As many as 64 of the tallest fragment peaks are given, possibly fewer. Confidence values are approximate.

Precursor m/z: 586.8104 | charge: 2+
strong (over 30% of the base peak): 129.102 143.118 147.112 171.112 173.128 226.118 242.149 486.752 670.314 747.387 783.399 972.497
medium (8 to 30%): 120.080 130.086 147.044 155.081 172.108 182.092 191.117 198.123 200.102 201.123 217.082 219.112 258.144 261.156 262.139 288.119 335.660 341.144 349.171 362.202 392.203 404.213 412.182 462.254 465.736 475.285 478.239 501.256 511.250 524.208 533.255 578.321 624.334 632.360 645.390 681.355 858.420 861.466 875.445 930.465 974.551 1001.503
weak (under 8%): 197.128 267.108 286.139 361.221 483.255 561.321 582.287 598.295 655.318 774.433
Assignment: SLPQDAVISDK (99%)
Modifications: none
Formula: C50H85N13O19
Theoretical neutral mass: 1171.6085 Da
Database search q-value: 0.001
Measured neutral mass: 1171.606 Da
Peak labels: 173.128 is a2, 486.752 is y9²⁺, 747.387 is y7, 129.102 is y1-H2O, 972.497 is y9, 147.112 is y1, 875.445 is y8, 130.086 is y1-NH3, 478.239 is y9-NH3²⁺, 511.250 is internal PQDAV, 349.171 is y3, 201.123 is b2, 412.182 is internal PQDA, 341.144 is internal PQD, 462.254 is y4, 858.420 is y8-NH3, 632.360 is y6, 262.139 is y2, 624.334 is internal PQDAVI, 561.321 is y5, 286.139 is internal DAV
Looks chimeric with: QAISEAVLTNK, charge 2, m/z 587.33; its peaks: 200.102 is b2, 261.156 is y2, 362.202 is y3, 475.285 is y4, 645.390 is y6, 774.433 is y7, 861.466 is y8, 974.551 is y9

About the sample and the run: The sample material stems from Marchantia polymorpha. Proteins were digested with trypsin. Fragmentation: HCD; instrument: Orbitrap Exploris 480.